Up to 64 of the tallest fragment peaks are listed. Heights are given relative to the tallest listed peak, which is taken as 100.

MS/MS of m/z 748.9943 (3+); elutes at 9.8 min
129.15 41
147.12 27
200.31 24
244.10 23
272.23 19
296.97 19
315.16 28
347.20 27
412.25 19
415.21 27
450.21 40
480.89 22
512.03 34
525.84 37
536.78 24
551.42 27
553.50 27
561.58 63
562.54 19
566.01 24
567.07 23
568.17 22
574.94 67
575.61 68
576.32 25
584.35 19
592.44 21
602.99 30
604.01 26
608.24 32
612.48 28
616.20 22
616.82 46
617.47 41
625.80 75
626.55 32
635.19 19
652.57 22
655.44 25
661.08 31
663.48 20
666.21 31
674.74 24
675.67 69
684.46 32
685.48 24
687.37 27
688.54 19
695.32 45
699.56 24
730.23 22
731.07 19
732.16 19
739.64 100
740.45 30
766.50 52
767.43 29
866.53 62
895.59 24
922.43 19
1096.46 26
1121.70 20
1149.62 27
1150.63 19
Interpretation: KDAPSSSSSNSTSNEASGTSSEK
Chance of being right: 99%
Competing matches: none close
Modifications: none
Calculated mass: 2243.9626 Da
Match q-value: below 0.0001
From protein: Zinc finger and BTB domain-containing protein 11 (ZBTB11, O95625)
Protein positions: 622-644
Species: Homo sapiens
Order not fixed by the main ion series: K1-D2, S5-T12, S13-N14, G18-T19, S20-E22
What each peak is:
mz,ion
129.15,y1-H2O
147.12,y1
244.10,b2
315.16,b3
412.25,b4
450.21,y4
575.61,b12^2
608.24,y6
675.67,b14^2
695.32,y7
766.50,y8
767.43,y8 iso1
1096.46,y11
1149.62,b12
1150.63,b12 iso1

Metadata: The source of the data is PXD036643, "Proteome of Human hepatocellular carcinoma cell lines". The sample originates from Homo sapiens. The sample: run type: fraction series; strain: HCCLM3; material: cultured cells; health: hepatocellular carcinoma; medium: DMEM with 10% fetal bovine serum; extract: whole-cell lysate tryptic peptides, high-pH reversed-phase fractionated; fraction: 1. Enzyme: trypsin. The spectra come from Q Exactive HF, and fragmentation was by HCD. Fragment m/z values are accurate only to about 0.5.